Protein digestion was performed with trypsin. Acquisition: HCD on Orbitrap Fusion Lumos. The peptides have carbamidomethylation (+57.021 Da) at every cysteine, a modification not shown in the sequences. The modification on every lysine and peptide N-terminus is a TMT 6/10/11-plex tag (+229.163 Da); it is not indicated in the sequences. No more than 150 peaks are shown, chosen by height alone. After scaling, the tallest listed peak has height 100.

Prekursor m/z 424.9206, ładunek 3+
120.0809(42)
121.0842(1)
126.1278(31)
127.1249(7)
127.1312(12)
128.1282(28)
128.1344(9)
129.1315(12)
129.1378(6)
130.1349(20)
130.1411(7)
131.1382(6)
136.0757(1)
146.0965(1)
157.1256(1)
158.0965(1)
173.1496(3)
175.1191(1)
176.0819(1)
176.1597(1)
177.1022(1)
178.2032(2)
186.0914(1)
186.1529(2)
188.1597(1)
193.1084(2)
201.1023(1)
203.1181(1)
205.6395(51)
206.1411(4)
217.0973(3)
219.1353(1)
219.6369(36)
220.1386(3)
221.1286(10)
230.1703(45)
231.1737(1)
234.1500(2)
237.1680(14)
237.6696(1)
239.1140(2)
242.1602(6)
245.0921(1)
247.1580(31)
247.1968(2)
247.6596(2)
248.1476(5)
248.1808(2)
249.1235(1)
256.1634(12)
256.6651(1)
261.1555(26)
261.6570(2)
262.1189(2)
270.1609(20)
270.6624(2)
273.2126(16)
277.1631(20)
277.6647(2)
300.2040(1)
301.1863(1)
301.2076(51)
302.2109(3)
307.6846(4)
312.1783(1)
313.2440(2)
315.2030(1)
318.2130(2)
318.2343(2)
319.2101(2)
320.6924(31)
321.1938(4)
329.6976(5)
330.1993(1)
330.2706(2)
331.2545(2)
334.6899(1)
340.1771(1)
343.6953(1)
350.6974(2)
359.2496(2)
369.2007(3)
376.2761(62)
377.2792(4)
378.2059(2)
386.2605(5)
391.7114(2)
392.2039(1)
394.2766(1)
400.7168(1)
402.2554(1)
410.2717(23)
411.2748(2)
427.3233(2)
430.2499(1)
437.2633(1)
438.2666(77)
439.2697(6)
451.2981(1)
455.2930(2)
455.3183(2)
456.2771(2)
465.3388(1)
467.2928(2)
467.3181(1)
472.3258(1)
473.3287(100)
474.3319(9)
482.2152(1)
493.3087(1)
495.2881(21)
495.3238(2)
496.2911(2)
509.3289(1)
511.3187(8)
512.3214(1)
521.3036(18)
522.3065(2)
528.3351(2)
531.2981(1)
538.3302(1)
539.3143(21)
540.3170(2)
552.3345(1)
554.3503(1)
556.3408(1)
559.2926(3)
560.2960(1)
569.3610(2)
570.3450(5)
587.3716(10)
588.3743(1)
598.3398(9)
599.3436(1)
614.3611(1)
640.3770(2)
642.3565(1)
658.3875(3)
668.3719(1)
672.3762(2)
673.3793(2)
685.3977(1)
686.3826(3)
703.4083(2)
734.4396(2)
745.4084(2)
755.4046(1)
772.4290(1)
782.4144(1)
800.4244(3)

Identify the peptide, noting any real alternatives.
AHTFNPK
Confidence: 0.98

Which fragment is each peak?
120.0809 Imm-F
121.0842 Imm-F iso1
126.1278 reporter ion
127.1249 reporter ion
127.1312 reporter ion
128.1282 reporter ion
128.1344 reporter ion
129.1315 reporter ion
129.1378 reporter ion
130.1349 reporter ion
130.1411 reporter ion
131.1382 reporter ion
219.6369 b2^2+
220.1386 b2^2+ iso1
221.1286 int TF-28
230.1703 tag ion
231.1737 tag ion iso1
237.1680 y2^2+
237.6696 y2^2+ iso1
239.1140 int HT
249.1235 int TF
261.1555 b3-18^2+
261.6570 b3-18^2+ iso1
262.1189 int FN
270.1609 b3^2+
270.6624 b3^2+ iso1
273.2126 a1
301.2076 b1
302.2109 b1 iso1
334.6899 b4-18^2+
343.6953 b4^2+
359.2496 y1-17
376.2761 y1
377.2792 y1 iso1
391.7114 b5-18^2+
392.2039 b5-17^2+
400.7168 b5^2+
410.2717 a2
411.2748 a2 iso1
438.2666 b2
439.2697 b2 iso1
455.3183 y2-18
473.3287 y2
474.3319 y2 iso1
511.3187 a3
512.3214 a3 iso1
521.3036 b3-18
522.3065 b3-18 iso1
539.3143 b3
540.3170 b3 iso1
569.3610 y3-18
570.3450 y3-17
587.3716 y3
588.3743 y3 iso1
658.3875 a4
668.3719 b4-18
686.3826 b4
734.4396 y4
772.4290 a5
782.4144 b5-18
800.4244 b5